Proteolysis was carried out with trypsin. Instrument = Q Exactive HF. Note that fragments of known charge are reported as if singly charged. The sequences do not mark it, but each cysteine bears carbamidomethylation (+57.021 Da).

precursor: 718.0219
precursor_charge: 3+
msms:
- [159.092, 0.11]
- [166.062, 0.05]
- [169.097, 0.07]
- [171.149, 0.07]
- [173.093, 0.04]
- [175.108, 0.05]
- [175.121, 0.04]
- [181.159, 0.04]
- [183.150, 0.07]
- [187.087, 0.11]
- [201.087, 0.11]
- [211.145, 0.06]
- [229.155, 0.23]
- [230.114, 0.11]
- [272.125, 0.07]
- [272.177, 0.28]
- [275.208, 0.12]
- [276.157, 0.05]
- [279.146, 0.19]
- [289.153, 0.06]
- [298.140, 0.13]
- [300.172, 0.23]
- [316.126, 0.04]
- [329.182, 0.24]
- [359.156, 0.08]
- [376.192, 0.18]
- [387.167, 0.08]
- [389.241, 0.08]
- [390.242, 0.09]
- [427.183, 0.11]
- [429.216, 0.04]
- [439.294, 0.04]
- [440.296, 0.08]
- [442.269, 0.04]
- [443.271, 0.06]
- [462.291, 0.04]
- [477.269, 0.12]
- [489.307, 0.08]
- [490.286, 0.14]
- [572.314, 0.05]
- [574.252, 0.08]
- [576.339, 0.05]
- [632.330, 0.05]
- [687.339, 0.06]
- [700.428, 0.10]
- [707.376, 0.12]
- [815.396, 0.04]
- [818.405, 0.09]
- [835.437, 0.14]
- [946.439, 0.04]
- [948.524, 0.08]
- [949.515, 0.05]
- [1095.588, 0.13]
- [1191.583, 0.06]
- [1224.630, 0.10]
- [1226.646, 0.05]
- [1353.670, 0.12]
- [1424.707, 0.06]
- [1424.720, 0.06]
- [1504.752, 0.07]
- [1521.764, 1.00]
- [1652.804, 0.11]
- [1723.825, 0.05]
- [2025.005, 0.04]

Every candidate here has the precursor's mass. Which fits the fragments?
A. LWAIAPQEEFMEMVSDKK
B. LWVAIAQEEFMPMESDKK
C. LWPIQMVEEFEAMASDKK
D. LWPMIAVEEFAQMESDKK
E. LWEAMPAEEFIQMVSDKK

Answer E: LWEAMPAEEFIQMVSDKK. b and y ion matches: 6 for A, 4 for B, 4 for C, 4 for D and 15 for E.

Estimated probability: 99%
Assignments:
275.208 y2+
477.269 y4+
576.339 y5+
707.376 y6+
835.437 y7+
948.524 y8+
1095.588 y9+
1224.630 y10+
1353.670 y11+
1424.707 y12+
1521.764 y13+
1652.804 y14+
1723.825 y15+
300.172 b2+
429.216 b3+
818.405 y7-NH3+
1504.752 y13-NH3+
272.177 a2+
169.097 int PA
173.093 int EA-CO
201.087 int EA
298.140 int PAE
387.167 int WEA
427.183 int PAEE
574.252 int PAEEF
687.339 int PAEEFI
159.092 imm W